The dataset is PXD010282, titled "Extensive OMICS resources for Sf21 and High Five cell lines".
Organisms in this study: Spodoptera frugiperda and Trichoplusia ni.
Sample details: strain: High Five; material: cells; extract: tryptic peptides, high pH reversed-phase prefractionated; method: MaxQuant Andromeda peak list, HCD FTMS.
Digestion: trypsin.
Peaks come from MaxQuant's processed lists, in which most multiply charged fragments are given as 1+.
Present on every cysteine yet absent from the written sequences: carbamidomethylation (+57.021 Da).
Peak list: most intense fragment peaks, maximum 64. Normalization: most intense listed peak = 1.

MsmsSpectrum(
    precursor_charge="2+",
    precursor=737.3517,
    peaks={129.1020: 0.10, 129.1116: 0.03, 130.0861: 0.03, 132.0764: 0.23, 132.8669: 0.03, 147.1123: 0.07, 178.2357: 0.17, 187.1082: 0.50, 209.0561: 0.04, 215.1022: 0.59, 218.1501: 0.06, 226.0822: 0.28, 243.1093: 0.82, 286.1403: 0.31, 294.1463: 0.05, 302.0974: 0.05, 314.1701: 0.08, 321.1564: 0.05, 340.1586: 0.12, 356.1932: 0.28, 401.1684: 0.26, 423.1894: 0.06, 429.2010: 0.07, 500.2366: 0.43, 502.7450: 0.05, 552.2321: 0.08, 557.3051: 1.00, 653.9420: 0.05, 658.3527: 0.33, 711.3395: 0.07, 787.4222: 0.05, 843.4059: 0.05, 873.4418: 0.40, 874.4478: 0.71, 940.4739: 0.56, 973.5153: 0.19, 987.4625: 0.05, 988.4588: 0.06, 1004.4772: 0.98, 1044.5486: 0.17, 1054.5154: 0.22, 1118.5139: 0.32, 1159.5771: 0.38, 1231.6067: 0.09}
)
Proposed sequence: NQLNPNQLEEM(+15.99)K (0.99)
Modifications: oxidation on M11
Chemical formula: C60H100N18O23S
Matched intensity: 44%
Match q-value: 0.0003
Order taken from the database: N1-Q2, P5-L8
Interpreted peaks: 129.1020 is y1-H2O, 130.0861 is y1-NH3, 147.1123 is y1, 226.0822 is b2-NH3, 243.1093 is b2, 294.1463 is y2, 340.1586 is internal PNQ, 356.1932 is b3, 423.1894 is y3, 500.2366 is internal QLEE, 502.7450 is y8^2, 552.2321 is y4, 940.4739 is y8-CH4SO, 987.4625 is y8-NH3, 988.4588 is y8-NH3+i, 1004.4772 is y8, 1054.5154 is y9-CH4SO, 1118.5139 is y9, 1231.6067 is y10